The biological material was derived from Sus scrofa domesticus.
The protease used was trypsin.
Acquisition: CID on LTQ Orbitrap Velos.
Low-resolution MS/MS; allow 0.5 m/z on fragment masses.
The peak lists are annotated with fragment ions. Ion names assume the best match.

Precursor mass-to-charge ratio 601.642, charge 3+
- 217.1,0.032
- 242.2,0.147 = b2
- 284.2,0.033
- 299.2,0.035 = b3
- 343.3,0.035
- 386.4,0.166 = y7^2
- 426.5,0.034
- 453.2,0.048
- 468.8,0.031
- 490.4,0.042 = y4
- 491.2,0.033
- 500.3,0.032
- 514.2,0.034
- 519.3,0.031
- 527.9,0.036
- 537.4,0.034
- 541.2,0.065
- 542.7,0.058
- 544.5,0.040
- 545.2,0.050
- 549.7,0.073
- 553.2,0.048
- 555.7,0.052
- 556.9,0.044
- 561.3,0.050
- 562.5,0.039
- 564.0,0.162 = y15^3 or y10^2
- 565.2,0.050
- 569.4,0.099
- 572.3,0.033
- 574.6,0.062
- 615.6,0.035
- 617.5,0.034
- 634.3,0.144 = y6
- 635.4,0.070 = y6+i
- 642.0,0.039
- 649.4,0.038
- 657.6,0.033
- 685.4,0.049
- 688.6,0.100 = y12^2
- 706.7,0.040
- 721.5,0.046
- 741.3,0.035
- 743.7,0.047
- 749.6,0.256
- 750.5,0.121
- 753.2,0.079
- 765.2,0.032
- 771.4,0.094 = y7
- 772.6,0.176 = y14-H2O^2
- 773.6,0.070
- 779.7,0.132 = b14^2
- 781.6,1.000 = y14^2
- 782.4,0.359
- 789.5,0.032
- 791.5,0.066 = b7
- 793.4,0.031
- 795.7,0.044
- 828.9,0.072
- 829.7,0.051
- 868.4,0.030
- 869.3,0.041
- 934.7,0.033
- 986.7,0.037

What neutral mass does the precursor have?
Mass (neutral) 1801.904 Da, computed as (m/z − 1.00728) × 3.

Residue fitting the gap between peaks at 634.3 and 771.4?
The distance between the peaks is 137.1, which fits the residue mass of histidine (H), 137.1.

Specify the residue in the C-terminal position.
K (lysine).

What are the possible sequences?
1) LKGETM(ox)DLQHGSPFVK, probability 99%

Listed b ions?
b2, b3, b7 and b14.

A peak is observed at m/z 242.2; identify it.
m/z 242.2 is b2: the first 2 residues (LK), charge 1+.